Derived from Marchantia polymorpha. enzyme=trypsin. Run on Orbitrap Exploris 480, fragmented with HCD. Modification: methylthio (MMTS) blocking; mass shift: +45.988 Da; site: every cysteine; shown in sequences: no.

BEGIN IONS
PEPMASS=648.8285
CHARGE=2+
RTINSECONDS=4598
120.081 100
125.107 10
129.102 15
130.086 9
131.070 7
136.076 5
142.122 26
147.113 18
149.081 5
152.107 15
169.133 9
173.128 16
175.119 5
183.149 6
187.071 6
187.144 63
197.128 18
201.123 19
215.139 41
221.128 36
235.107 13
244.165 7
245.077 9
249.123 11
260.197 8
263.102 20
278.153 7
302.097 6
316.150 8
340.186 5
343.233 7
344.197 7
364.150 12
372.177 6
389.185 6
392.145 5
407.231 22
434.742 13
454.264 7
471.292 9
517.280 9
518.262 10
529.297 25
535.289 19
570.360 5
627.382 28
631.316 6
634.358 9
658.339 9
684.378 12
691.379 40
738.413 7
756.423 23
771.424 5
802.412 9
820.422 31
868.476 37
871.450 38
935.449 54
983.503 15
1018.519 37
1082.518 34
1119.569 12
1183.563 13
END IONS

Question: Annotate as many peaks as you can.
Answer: 120.081 [F immonium], 129.102 [y1-18], 130.086 [y1-17], 147.113 [y1], 187.071 [internal-EG], 187.144 [a2], 197.128 [b2-18], 215.139 [b2], 221.128 [internal-TF-28], 235.107 [internal-FD-28], 245.077 [internal-DE], 249.123 [internal-TF], 260.197 [y2], 263.102 [internal-FD], 302.097 [internal-DEG], 343.233 [y3-64], 344.197 [b3-18], 364.150 [internal-TFD], 389.185 [internal-QM[Oxidation]L], 392.145 [internal-FDE], 407.231 [y3], 471.292 [y4-64], 517.280 [y4-18], 518.262 [y4-17], 535.289 [y4], 570.360 [y5-64], 627.382 [y6-64], 634.358 [y5], 691.379 [y6], 756.423 [y7-64], 802.412 [y7-18], 820.422 [y7], 871.450 [y8-64], 935.449 [y8], 1018.519 [y9-64], 1082.518 [y9], 1119.569 [y10-64], 1183.563 [y10]

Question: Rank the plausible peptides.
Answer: LTFDEGVQM[Oxidation]LK 0.99